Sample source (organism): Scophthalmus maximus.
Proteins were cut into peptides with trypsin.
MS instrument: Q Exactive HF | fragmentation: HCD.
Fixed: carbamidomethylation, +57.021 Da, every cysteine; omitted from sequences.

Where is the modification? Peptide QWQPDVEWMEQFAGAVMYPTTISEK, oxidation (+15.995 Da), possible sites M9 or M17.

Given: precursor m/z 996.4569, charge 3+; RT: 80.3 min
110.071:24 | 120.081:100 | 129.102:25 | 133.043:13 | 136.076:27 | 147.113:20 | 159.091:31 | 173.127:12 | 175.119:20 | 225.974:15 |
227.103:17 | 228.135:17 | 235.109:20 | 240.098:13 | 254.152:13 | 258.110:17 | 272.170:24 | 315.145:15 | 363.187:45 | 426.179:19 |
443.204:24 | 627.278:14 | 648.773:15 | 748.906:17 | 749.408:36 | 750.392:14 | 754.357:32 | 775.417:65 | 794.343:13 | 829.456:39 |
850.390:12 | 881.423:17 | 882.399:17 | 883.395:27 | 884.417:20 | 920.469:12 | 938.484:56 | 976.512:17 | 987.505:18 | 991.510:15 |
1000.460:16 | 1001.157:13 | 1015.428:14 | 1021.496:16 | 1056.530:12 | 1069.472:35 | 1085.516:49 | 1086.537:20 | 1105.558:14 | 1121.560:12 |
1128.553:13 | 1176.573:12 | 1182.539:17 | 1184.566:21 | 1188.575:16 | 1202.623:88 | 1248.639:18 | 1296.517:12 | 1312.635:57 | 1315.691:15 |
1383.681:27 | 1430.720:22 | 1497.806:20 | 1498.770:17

It is on M17, making the peptide QWQPDVEWMEQFAGAVM[Oxidation]YPTTISEK. On the basis of y9 at 1085.516, y12 at 1312.635 and y13 at 1383.681, the site that fits is M17, not M9.

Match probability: 0.99
Peak assignments: 147.113 [y1], 363.187 [y3], 775.417 [y7], 938.484 [y8], 1085.516 [y9], 1312.635 [y12], 1383.681 [y13], 315.145 [b2], 443.204 [b3], 754.357 [b6], 883.395 [b7], 1069.472 [b8], 129.102 [y1-H2O], 920.469 [y8-H2O], 1248.639 [y12-CH4SO], 426.179 [b3-NH3], 228.135 [int GAV], 240.098 [int EQ-H2O], 258.110 [int EQ], 627.278 [int PDVEW], 120.081 [imm(F)], 136.076 [imm(Y)], 159.091 [imm(W)]